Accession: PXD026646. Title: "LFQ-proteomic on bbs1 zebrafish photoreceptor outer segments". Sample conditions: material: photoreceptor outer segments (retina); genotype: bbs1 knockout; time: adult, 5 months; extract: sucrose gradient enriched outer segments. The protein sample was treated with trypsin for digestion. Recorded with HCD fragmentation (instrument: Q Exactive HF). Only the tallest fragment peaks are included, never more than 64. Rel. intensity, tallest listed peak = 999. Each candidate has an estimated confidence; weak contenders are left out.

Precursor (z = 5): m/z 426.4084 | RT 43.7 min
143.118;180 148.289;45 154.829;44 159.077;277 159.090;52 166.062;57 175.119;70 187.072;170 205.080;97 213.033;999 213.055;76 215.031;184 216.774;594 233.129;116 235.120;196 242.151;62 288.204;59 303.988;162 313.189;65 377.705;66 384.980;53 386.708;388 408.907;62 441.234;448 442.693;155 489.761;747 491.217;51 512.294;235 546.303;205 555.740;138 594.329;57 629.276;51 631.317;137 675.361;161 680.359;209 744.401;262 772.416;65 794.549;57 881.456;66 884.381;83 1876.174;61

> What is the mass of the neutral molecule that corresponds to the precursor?
The neutral mass is 2127.006 Da, from (m/z − 1.00728) × 5.

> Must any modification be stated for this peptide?
No modification to report.

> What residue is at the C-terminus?
R, that is, arginine.

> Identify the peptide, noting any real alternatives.
SQHHHEQPEFVPYSHLR (confidence 99%)

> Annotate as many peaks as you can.
y1 (175.12); y2 (288.20); y6-H2O++ (377.71); y6++ (386.71); b7++ (442.69); b8++ (491.22); y4 (512.29); b9++ (555.74); b10++ (629.28); y5 (675.36); y6 (772.42); b7 (884.38)